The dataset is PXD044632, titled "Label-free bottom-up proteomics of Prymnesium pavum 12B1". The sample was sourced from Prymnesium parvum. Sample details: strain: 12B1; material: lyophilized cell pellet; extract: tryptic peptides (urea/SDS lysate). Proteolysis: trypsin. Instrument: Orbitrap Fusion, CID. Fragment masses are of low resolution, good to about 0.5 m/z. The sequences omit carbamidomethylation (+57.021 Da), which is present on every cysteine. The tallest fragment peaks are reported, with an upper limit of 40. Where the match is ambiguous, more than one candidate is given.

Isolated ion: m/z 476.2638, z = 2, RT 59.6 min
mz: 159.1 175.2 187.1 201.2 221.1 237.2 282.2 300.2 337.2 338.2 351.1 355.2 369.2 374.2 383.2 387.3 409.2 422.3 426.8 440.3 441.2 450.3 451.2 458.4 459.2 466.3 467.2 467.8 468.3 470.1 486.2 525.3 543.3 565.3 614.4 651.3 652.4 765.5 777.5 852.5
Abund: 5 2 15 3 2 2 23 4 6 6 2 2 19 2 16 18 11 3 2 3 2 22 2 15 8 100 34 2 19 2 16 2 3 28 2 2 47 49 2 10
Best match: VSLSVGAYR
Confidence: almost certain
PTMs: none
Chemical formula: C42H70N12O13
Precursor mass error: -5.8 ppm
Intensity explained: 77%
Bonds covered: 8 of 8
Observed mass: 950.513 Da
Order not fixed by the main ion series: none
Matched peaks: a(2) (159.1), y(1) (175.2), b(2) (187.1), b(3)-H2O (282.2), b(3) (300.2), y(2) (338.2), b(4)-H2O (369.2), y(7)(2+) (383.2), b(4) (387.3), y(3) (409.2), a(5) (458.4), y(4) (466.3), b(5) (486.2), b(6)-H2O (525.3), b(6) (543.3), y(5) (565.3), b(7) (614.4), y(6) (652.4), y(7) (765.5), b(8) (777.5), y(8) (852.5)